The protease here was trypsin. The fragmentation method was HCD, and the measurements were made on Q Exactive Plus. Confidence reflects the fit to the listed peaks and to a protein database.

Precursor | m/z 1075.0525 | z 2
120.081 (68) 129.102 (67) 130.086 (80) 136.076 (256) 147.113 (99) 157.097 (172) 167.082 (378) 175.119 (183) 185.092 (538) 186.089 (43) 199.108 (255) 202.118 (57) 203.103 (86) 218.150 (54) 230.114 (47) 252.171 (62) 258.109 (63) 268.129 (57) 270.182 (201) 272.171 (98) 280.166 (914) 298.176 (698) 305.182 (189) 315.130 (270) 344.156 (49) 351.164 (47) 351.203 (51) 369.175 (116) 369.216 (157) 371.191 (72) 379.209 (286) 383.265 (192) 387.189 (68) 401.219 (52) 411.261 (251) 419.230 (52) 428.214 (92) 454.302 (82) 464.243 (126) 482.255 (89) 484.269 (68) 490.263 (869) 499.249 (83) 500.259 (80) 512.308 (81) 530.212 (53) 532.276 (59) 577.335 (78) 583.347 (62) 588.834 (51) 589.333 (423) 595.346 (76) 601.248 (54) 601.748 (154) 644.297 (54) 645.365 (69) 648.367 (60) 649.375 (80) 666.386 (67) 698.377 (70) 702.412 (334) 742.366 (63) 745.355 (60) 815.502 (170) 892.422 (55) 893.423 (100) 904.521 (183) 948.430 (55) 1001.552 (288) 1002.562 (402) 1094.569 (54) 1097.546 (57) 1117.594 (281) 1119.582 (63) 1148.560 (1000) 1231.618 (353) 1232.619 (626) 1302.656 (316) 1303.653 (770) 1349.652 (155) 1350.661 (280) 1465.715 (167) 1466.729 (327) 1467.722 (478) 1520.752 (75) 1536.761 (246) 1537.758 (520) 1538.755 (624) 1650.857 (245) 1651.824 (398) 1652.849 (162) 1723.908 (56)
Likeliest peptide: TTPSIIAYAN[Deamidated]DGEILVGQSAK
Confidence in the match: tentative
Precursor neutral mass: 2148.090 Da
Assignments: [(129.102, "y1-H2O"), (130.086, "y1-NH3"), (136.076, "immonium Y"), (147.113, "y1"), (185.092, "b2-H2O"), (203.103, "b2"), (218.150, "y2"), (270.182, "internal-LVG"), (280.166, "internal-PSI-H2O"), (298.176, "internal-PSI"), (305.182, "y3"), (344.156, "internal-GQSA"), (369.175, "b4-H2O"), (383.265, "internal-ILVG"), (387.189, "b4"), (411.261, "internal-PSII"), (419.230, "internal-IAYA"), (482.255, "b5-H2O"), (490.263, "y5"), (589.333, "y6"), (595.346, "b6-H2O"), (645.365, "internal-PSIIAY"), (666.386, "b7-H2O"), (702.412, "y7"), (815.502, "y8"), (1001.552, "y10"), (1148.560, "b11"), (1231.618, "y12"), (1302.656, "y13"), (1465.715, "y14"), (1536.761, "y15")]